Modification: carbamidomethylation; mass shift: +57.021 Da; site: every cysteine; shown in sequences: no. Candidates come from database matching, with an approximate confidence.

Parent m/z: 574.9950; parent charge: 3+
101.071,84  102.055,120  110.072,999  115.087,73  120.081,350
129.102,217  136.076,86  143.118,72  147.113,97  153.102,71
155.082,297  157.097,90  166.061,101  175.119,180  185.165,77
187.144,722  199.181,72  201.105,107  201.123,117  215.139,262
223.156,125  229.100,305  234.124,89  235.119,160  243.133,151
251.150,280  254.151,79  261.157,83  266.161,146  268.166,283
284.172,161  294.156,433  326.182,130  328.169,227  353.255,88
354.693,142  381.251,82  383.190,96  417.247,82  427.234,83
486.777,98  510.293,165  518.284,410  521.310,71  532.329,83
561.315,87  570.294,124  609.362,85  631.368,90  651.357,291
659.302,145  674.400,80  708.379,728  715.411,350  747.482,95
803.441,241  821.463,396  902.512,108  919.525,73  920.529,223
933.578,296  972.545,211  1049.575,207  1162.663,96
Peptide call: [Carbamyl]-LHPGLLEVLGPHLER 0.99
Calculated mass: 1721.9577 Da
Mass error: +3.2 ppm
Matched intensity: 59%
Bonds covered: 10 of 14
Source protein: Torsin-3A (TOR3A, Q9H497)
Species: Homo sapiens
Neutral mass: 1721.963 Da
Residues whose order the peaks leave open: P3-L5, P11-H12, L13-E14
Peak annotations: immonium E 102.055 | immonium H 110.072 | a1 129.102 | int(PG) 155.082 | b1 157.097 | y1 175.119 | int(LE-CO) 215.139 | int(HL-CO) 223.156 | int(HP) 235.119 | int(LE) 243.133 | int(HL) 251.150 | a2 266.161 | int(PGL) 268.166 | b2 294.156 | y5(2+) 326.182 | y6(2+) 354.693 | int(PGLL) 381.251 | y3 417.247 | int(PGLLE) 510.293 | b5 561.315 | int(PGLLEV) 609.362 | y5 651.357 | b6 674.400 | y6 708.379 | y13(2+) 715.411 | b7 803.441 | y7 821.463 | b8 902.512 | y8 920.529 | y9 1049.575 | y10 1162.663

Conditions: The sample derives from Homo sapiens. Recorded for this sample: material: cell line; strain: SNU119. The digestion used trypsin. Fragmentation by HCD.